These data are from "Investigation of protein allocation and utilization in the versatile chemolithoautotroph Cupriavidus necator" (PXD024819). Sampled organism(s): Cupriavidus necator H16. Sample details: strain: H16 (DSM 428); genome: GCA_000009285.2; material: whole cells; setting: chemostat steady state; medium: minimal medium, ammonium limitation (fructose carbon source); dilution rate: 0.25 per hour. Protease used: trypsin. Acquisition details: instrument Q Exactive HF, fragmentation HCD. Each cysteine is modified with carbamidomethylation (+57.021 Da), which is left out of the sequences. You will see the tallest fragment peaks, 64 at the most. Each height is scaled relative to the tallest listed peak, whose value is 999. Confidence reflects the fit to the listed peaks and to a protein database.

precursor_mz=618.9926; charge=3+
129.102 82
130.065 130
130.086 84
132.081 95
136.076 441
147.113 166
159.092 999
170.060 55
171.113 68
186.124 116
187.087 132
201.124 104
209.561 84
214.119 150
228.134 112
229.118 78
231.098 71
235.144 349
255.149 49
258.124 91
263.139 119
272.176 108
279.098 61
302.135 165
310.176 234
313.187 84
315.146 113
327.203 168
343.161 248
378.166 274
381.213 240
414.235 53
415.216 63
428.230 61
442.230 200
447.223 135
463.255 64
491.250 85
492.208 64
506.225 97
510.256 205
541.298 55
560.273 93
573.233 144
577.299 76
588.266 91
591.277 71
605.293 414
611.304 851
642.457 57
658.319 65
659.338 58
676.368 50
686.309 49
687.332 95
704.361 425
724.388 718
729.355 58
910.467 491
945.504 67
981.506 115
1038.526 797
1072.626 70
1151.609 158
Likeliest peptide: VYDINVLGAWLTEAYK
Confidence: very high
Mods: none; Calculated mass: 1853.9564 Da; Precursor mass error: -0.2 ppm; Bond coverage: 14 of 15; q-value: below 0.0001; Protein's organism: Cupriavidus necator; Measured neutral mass: 1853.956 Da
Peak assignments: 147.113 -> y1; 310.176 -> y2; 381.213 -> y3; 510.256 -> y4; 611.304 -> y5; 724.388 -> y6; 910.467 -> y7; 981.506 -> y8; 1038.526 -> y9; 1151.609 -> y10; 263.139 -> b2; 378.166 -> b3; 491.250 -> b4; 605.293 -> b5; 704.361 -> b6; 945.504 -> b9; 129.102 -> y1-H2O; 130.086 -> y1-NH3; 447.223 -> y7-NH3++; 588.266 -> b5-NH3; 687.332 -> b6-NH3; 235.144 -> a2; 463.255 -> a4; 577.299 -> a5; 676.368 -> a6; 171.113 -> int(LG); 186.124 -> int(NV-CO); 201.124 -> int(DI-CO); 214.119 -> int(NV); 228.134 -> int(IN); 229.118 -> int(DI); 231.098 -> int(TE); 258.124 -> int(AW); 279.098 -> int(YD); 302.135 -> int(TEA); 315.146 -> int(GAW); 327.203 -> int(INV); 343.161 -> int(DIN); 415.216 -> int(LTEA); 428.230 -> int(LGAW); 442.230 -> int(DINV); 506.225 -> int(YDIN); 136.076 -> immonium Y; 159.092 -> immonium W